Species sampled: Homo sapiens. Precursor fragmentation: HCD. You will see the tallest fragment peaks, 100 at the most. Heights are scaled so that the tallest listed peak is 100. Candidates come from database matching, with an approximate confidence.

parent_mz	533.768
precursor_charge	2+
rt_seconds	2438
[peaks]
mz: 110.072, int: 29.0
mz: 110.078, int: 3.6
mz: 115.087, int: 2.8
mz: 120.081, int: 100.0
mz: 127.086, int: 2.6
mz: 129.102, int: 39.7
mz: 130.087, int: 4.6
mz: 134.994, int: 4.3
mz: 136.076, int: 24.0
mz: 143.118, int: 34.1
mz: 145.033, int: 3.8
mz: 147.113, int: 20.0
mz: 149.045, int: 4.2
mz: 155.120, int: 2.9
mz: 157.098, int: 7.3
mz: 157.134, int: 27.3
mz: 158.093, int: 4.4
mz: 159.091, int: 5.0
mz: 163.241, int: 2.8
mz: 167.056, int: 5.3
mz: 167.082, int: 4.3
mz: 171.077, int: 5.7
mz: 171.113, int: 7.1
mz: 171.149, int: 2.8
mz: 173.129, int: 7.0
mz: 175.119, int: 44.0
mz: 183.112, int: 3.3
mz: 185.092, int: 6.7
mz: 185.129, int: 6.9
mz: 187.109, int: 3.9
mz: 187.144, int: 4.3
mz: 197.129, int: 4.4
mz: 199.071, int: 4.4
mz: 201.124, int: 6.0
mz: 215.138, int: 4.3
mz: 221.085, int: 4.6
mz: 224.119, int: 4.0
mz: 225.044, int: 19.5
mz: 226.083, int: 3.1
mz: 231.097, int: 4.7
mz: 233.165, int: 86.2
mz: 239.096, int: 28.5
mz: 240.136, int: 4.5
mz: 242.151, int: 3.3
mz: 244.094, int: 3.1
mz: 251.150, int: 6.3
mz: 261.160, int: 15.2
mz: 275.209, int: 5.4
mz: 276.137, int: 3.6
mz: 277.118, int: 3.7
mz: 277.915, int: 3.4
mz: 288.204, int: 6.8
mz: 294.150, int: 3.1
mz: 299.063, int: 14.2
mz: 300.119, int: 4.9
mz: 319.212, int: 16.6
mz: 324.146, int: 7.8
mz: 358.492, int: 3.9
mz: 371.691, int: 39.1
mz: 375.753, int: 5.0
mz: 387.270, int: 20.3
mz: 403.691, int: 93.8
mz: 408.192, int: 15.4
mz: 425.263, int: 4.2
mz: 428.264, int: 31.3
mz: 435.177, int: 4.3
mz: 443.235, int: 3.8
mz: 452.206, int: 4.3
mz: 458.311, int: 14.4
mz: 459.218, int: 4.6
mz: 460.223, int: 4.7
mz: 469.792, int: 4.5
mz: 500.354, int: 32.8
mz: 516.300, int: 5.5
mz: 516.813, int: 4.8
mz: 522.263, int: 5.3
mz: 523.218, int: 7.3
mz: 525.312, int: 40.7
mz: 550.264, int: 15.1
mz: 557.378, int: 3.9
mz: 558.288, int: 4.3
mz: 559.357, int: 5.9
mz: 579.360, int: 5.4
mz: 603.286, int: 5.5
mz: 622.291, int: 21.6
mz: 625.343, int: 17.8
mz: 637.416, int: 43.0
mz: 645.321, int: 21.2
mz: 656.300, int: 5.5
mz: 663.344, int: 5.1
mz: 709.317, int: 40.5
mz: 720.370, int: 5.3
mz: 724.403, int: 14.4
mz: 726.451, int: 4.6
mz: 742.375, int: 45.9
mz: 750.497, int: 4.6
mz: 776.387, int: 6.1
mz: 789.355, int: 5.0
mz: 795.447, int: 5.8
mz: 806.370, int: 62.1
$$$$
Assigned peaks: 147.113 = y1 +K; 294.150 = y2 +M[+15.9949]; 408.192 = y3 +N; 523.218 = y4 +D; 622.291 = y5 +V; 709.317 = y6 +S; 806.370 = y7 +P; 403.691 = y7(2+); 261.160 = b2 +FL; 129.102 = y1-H2O; 130.087 = y1-NH3; 276.137 = y2-H2O; 277.118 = y2-NH3; 459.218 = y4-CH4SO; 558.288 = y5-CH4SO; 645.321 = y6-CH4SO; 742.375 = y7-CH4SO; 789.355 = y7-NH3; 371.691 = y7-CH4SO(2+); 233.165 = a2; 120.081 = Imm-F
Call: FLPSVDNM[+15.9949]K
Certainty: 0.99
Other contenders: none close
Modifications: oxidation on M8
Chemical formula: C47H75N11O15S
Calculated monoisotopic mass: 1065.5165 Da
Explained intensity: 46%
Bond coverage: 7 of 8
Source protein: VIP36-like protein (LMAN2L, Q9H0V9)
Residues: 290-298
Residues the ladder does not order: F1-L2